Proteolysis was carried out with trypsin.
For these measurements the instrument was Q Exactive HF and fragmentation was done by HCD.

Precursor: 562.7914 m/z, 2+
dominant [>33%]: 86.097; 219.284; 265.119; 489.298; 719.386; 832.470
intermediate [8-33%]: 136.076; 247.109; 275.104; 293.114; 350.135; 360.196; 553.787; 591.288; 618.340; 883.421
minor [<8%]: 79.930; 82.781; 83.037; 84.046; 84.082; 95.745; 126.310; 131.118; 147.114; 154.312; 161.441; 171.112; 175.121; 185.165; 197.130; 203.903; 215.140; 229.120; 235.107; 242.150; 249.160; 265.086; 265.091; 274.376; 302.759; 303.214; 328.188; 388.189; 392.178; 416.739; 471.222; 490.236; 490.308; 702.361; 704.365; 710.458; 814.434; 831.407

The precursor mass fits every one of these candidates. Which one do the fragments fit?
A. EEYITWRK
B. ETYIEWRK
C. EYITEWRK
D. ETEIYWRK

C (EYITEWRK). Matched b and y ions per candidate: 3 for A, 4 for B, 9 for C and 3 for D.

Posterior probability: 99%
Ion assignments: immonium E-18 = 84.05, immonium K-17 = 84.08, immonium L/I = 86.10, immonium Y = 136.08, y1 = 147.11, IT-18 internal = 197.13, IT internal = 215.14, a2 = 265.12, b2-18 = 275.10, b2 = 293.11, y2 = 303.21, y5^2+ = 360.20, b3-18 = 388.19, y6^2+ = 416.74, y3 = 489.30, p-18^2+ = 553.79, y4 = 618.34, y5-17 = 702.36, y5 = 719.39, y6 = 832.47